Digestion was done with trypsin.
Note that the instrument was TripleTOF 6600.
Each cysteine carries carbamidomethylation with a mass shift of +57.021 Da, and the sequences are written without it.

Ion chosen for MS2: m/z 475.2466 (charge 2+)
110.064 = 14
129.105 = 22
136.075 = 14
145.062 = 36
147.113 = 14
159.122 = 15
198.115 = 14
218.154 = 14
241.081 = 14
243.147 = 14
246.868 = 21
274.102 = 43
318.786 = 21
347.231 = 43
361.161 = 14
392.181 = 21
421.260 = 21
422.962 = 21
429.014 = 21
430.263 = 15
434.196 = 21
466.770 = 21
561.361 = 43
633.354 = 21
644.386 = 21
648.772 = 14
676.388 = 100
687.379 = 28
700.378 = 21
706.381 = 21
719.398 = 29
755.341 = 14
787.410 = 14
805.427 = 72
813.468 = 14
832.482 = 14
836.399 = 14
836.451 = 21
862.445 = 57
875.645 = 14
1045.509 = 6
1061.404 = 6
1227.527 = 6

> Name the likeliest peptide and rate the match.
* SGEDLTSLK | 0.99

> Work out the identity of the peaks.
b2 (145.062); y1 (147.113); b3 (274.102); y3 (347.231); y4-H2O (430.263); y5 (561.361); y6 (676.388); y7-H2O (787.410); y7 (805.427); y8 (862.445)

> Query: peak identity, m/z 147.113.
The peak at m/z 147.113 is the ion y1, which here means the last residue (K), charge 1+.

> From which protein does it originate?
Heat shock protein (CEY00_Acc20247, A0A2R6Q912), residues 447 to 455.

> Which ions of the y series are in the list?
y1, y3, y5, y6, y7 and y8.